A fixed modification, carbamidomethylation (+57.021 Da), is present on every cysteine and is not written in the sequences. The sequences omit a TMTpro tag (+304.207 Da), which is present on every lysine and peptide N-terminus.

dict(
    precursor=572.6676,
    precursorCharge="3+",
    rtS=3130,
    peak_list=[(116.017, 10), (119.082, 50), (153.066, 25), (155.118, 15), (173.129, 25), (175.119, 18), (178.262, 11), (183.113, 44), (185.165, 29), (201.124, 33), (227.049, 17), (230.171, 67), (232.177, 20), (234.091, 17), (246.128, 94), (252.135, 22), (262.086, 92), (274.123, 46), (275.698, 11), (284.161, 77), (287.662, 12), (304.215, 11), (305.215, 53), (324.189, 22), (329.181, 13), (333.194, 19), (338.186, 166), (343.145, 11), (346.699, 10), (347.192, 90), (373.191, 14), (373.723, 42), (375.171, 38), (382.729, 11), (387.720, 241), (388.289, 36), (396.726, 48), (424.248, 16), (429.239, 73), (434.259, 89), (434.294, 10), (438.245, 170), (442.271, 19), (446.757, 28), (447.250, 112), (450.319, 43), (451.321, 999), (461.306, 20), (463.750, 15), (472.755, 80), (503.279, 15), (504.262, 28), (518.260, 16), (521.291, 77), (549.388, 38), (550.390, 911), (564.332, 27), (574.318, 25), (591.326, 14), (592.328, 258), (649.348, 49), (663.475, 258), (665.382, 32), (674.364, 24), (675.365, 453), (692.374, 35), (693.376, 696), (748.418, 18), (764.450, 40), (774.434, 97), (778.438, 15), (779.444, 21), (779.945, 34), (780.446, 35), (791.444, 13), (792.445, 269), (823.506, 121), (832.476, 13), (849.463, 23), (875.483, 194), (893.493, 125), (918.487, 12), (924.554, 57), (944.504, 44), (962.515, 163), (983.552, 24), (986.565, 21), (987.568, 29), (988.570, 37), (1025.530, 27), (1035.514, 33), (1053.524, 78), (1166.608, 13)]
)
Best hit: ESATVTCLVK, probability 0.99
Elemental formula: C62[13C]14H132N14[15N]4O23S
Matched intensity: 69%
From protein: Immunoglobulin heavy constant mu (Ighm, P01872)
Location: 346-355
Organism: Mus musculus
Neutral mass: 1714.981 Da
Order not shown by the fragments: none
Fragment ions: 451.321 y1, 550.390 y2, 275.698 y2++, 663.475 y3, 823.506 y4, 924.554 y5, 434.259 b1, 521.291 b2, 592.328 b3, 693.376 b4, 792.445 b5, 893.493 b6, 1053.524 b7, 1166.608 b8, 434.294 y1-NH3, 503.279 b2-H2O, 574.318 b3-H2O, 675.365 b4-H2O, 774.434 b5-H2O, 875.483 b6-H2O, 1035.514 b7-H2O, 564.332 a3, 665.382 a4, 764.450 a5, 1025.530 a7, 173.129 TV-CO internal, 183.113 TV-H2O internal, 201.124 TV internal, 234.091 TC-CO internal, 246.128 CL-CO internal, 262.086 TC internal, 274.123 CL internal, 373.191 CLV internal, 375.171 TCL internal, 305.215 intact tag

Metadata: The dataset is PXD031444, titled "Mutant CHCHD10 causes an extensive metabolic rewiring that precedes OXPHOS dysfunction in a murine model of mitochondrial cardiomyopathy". This sample is of Mus musculus origin. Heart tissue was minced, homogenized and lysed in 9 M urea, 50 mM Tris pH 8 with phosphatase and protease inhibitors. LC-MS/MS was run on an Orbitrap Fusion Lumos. Digest: trypsin. Fragmentation was carried out by HCD, with Orbitrap Fusion Lumos as the instrument.